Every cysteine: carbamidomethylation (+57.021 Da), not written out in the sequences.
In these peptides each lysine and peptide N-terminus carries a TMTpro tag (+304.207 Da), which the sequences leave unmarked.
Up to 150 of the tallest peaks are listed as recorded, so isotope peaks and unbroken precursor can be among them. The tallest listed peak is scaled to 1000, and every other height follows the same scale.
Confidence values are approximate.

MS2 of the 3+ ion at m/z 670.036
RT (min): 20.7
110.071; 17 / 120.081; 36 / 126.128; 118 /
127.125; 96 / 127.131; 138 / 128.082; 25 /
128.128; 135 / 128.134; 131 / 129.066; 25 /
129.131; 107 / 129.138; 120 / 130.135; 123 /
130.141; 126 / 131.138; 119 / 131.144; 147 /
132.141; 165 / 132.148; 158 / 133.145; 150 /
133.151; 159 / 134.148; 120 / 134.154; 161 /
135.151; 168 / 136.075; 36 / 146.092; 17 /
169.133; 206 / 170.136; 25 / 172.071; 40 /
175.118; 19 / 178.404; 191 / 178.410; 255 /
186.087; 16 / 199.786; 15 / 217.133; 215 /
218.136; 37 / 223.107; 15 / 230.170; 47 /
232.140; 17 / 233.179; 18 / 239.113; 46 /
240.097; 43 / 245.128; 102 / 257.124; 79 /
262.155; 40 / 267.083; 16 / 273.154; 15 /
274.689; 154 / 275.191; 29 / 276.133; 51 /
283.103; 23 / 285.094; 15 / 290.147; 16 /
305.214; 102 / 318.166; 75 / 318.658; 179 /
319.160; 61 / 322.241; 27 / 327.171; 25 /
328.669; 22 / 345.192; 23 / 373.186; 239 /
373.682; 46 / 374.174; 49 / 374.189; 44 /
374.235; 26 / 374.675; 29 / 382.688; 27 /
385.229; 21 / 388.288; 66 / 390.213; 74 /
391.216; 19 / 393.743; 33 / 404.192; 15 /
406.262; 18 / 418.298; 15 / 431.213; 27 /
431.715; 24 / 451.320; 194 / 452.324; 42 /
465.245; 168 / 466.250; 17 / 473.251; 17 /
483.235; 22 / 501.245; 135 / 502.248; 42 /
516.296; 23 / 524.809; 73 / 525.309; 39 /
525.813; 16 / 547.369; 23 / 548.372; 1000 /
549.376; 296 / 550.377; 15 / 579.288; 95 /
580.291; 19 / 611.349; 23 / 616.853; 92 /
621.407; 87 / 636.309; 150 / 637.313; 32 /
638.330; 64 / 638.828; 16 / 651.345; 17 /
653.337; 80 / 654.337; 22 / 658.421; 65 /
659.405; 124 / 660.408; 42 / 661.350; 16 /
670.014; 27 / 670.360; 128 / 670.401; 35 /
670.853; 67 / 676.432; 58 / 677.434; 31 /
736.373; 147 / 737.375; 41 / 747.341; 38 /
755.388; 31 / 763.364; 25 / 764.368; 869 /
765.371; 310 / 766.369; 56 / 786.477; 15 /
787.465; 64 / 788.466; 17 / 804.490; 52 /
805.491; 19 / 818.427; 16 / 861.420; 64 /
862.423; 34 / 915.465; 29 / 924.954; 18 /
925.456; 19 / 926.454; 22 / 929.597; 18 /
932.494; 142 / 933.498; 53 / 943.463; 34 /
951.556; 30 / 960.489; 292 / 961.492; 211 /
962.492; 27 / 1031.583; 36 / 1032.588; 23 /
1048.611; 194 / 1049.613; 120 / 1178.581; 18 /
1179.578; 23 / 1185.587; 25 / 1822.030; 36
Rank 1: CNGQPVPFQQPK
Chance of being right: 0.99
Molecular formula: C77[13C]14H144N20[15N]4O24S | Monoisotopic mass: 2007.0857 Da | Matched intensity: 75% | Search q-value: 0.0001 | Taxon: Homo sapiens | Stretches of unproven order: none
What each peak is:
120.081: F immonium
126.128: tag reporter
127.125: tag reporter
127.131: tag reporter
128.128: tag reporter
128.134: tag reporter
129.131: tag reporter
129.138: tag reporter
130.135: tag reporter
130.141: tag reporter
131.138: tag reporter
131.144: tag reporter
132.141: tag reporter
132.148: tag reporter
133.145: tag reporter
133.151: tag reporter
134.148: tag reporter
134.154: tag reporter
135.151: tag reporter
172.071: internal NG
186.087: internal GQ
217.133: internal PF-CO
218.136: internal PF-CO isotope
245.128: internal PF
257.124: internal QQ
274.689: y2^2+
275.191: y2^2+ isotope
276.133: internal FQ
305.214: cleaved tag
373.186: internal PFQ
374.189: internal PFQ isotope
404.192: internal FQQ
451.320: y1
452.324: y1 isotope
465.245: b1
466.250: b1 isotope
501.245: internal PFQQ
502.248: internal PFQQ isotope
516.296: y6-NH3^2+
524.809: y6^2+
525.309: y6^2+ isotope
525.813: y6^2+ 2nd isotope
548.372: y2
549.376: y2 isotope
550.377: y2 2nd isotope
579.288: b2
580.291: b2 isotope
636.309: b3
637.313: b3 isotope
658.421: y3-H2O
659.405: y3-NH3
660.408: y3-NH3 isotope
676.432: y3
677.434: y3 isotope
736.373: a4
737.375: a4 isotope
747.341: b4-NH3
764.368: b4
765.371: b4 isotope
766.369: b4 2nd isotope
786.477: y4-H2O
787.465: y4-NH3
788.466: y4-NH3 isotope
804.490: y4
805.491: y4 isotope
861.420: b5
862.423: b5 isotope
932.494: a6
933.498: a6 isotope
943.463: b6-NH3
951.556: y5
960.489: b6
961.492: b6 isotope
962.492: b6 2nd isotope
1031.583: y6-NH3
1032.588: y6-NH3 isotope
1048.611: y6
1049.613: y6 isotope

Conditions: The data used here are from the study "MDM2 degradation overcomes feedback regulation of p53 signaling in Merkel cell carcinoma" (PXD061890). Species: Homo sapiens. Proteins were subjected to digestion with trypsin. Acquired on Orbitrap Fusion Lumos with HCD.